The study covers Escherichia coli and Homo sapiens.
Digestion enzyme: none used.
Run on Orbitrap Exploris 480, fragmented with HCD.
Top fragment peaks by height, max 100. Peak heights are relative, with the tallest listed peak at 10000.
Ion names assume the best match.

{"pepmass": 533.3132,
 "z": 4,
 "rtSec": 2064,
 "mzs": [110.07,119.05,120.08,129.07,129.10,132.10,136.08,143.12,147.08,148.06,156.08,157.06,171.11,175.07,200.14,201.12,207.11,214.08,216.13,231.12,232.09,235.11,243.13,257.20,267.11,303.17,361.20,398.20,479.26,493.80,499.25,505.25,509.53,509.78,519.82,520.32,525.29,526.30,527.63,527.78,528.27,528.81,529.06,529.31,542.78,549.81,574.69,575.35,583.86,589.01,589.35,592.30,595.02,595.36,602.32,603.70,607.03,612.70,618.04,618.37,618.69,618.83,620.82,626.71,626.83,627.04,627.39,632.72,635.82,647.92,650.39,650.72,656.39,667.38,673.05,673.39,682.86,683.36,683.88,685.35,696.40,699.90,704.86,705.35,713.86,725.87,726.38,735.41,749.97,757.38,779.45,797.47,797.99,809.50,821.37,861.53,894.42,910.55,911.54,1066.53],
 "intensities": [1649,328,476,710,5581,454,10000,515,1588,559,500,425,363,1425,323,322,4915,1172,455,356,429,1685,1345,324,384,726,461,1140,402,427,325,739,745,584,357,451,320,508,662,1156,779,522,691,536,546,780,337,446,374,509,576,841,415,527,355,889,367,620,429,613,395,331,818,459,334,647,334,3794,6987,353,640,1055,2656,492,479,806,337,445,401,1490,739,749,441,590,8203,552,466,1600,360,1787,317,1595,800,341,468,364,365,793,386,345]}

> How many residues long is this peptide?
It contains 19 residues.

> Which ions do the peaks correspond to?
y1 at 132.10 | y3 at 398.20 | y4 at 526.30 | y6 at 696.40 | y8 at 910.55 | y9++ at 519.82 | y10++ at 583.86 | y11++ at 647.92 | y15++ at 861.53 | y15+++ at 574.69 | y16+++ at 603.70 | y17+++ at 632.72 | y18+++ at 656.39 | b2 at 235.11 | b12++ at 667.38 | y2-H2O at 243.13 | y7-H2O at 779.45 | y10-NH3++ at 575.35 | a2 at 207.11 | precursor-H2O++++ at 528.81 | precursor-NH3++++ at 529.06 | internal SSK at 303.17 | immonium H at 110.07 | immonium Y at 136.08 | y9++ iso1 at 520.32 | precursor-NH3++++ iso1 at 529.31

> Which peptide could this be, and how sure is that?
1. YASSKDAIKKKLTGIKHEL (prob. 0.99)

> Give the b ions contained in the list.
b2 and b12.

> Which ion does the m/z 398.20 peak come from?
m/z 398.20 is labelled y3, which refers to the last 3 residues (HEL), charge 1+.

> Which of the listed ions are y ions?
y1, y3, y4, y6, y8, y9, y10, y11, y15, y16, y17 and y18.

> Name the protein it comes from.
Cofilin-1 (CFL1, P23528, Homo sapiens), residues 117 to 135.